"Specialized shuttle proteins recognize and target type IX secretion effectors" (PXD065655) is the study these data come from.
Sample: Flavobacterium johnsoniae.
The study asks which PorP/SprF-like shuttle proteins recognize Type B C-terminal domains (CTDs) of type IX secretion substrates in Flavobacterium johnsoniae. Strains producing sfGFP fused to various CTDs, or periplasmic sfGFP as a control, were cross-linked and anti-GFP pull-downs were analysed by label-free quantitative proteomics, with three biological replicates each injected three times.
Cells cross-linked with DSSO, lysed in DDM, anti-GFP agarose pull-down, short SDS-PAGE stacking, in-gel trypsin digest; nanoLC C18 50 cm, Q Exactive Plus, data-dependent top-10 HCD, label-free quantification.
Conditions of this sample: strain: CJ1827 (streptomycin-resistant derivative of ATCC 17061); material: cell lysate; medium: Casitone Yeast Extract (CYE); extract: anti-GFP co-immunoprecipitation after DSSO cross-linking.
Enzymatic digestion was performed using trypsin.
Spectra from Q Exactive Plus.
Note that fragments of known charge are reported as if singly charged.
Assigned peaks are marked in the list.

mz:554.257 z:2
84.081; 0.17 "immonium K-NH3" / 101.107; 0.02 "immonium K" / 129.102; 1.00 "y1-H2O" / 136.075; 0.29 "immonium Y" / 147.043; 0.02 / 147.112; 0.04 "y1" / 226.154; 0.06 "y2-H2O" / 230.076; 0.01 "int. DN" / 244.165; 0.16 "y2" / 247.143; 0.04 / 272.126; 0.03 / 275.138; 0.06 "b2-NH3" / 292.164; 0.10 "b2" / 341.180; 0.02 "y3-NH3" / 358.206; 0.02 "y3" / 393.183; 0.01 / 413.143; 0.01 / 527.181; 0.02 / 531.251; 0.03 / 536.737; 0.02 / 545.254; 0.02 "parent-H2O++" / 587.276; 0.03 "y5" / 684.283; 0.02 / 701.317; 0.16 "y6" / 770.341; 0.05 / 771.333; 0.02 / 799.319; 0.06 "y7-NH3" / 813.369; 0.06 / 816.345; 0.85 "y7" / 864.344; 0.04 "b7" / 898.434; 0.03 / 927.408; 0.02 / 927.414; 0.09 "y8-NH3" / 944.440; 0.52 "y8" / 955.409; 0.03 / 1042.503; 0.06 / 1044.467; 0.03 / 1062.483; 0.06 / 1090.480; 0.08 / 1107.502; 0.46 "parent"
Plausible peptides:
  YKDNNS[Formyl]NPK, probability 90%
Modifications: formylation on S6
Explained intensity: 87%
Bond coverage: 7 of 8
Observed mass: 1106.499 Da
Residues the ladder does not order: N5-S6